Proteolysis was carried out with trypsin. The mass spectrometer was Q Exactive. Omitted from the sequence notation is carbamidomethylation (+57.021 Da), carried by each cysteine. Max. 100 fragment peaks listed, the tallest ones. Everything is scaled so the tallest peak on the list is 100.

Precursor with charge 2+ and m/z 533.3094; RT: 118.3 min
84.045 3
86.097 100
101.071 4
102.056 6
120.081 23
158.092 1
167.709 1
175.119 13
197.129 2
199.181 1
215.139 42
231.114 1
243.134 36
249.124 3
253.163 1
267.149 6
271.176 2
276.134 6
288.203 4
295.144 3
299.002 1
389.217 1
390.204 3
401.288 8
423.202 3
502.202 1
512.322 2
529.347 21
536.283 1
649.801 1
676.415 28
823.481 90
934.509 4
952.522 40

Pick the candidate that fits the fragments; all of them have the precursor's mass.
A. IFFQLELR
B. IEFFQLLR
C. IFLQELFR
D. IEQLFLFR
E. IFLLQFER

Option B. How many b and y ions does each candidate match? 4 for A, 9 for B, 2 for C, 4 for D and 2 for E.

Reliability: 99%
Peak labels:
  175.119 y1+
  288.203 y2+
  401.288 y3+
  529.347 y4+
  676.415 y5+
  823.481 y6+
  952.522 y7+
  243.134 b2+
  390.204 b3+
  158.092 y1-NH3+
  271.176 y2-NH3+
  512.322 y4-NH3+
  934.509 y7-H2O+
  215.139 a2+
  267.149 FF-CO internal
  276.134 FQ internal
  295.144 FF internal
  389.217 FQL internal
  423.202 FFQ internal
  536.283 FFQL internal
  84.045 E-H2O immonium
  86.097 L/I immonium
  101.071 Q immonium
  102.056 E immonium
  120.081 F immonium